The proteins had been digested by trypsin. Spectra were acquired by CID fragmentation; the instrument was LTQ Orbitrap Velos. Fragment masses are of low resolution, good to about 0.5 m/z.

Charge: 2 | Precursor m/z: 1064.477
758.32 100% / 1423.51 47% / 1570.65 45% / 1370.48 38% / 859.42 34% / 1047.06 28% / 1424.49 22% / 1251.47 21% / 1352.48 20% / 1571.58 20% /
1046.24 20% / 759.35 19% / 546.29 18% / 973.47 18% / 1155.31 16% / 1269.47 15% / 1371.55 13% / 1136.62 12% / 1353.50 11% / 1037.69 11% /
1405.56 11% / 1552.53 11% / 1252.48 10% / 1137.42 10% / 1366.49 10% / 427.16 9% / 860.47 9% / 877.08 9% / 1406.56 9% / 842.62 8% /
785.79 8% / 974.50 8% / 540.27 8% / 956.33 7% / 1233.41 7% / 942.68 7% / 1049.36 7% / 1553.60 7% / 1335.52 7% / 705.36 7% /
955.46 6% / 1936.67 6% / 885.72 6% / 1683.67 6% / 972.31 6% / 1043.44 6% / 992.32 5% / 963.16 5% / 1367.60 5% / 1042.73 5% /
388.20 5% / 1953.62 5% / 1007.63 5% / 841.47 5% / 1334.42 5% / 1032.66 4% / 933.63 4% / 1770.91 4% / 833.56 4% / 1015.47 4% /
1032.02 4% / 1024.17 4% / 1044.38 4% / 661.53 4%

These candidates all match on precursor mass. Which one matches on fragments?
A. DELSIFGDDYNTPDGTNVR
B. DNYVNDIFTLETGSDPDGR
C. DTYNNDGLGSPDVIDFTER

A. Ion matches (b and y): 24 for A, 3 for B and 5 for C.

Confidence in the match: 0.99
What each peak is:
- y3, 388.20
- y5, 546.29
- y7, 758.32
- y8, 859.42
- y9, 973.47
- y10, 1136.62
- y11, 1251.47
- y12, 1366.49
- y13, 1423.51
- y14, 1570.65
- y14^2, 785.79
- y15, 1683.67
- y15^2, 842.62
- y17^2, 942.68
- b6, 705.36
- b9, 992.32
- b10, 1155.31
- b11, 1269.47
- b12, 1370.48
- y8-H2O, 841.47
- y9-H2O, 955.46
- y9-NH3, 956.33
- y11-H2O, 1233.41
- y13-H2O, 1405.56
- y14-H2O, 1552.53
- y16-H2O^2, 877.08
- b4-H2O, 427.16
- b5-H2O, 540.27
- b12-H2O, 1352.48
- b18-NH3, 1936.67
- y7+i, 759.35
- y8+i, 860.47
- y9+i, 974.50
- y12+i, 1367.60
- b12+i, 1371.55
- y13+i, 1424.49
- y14+i, 1571.58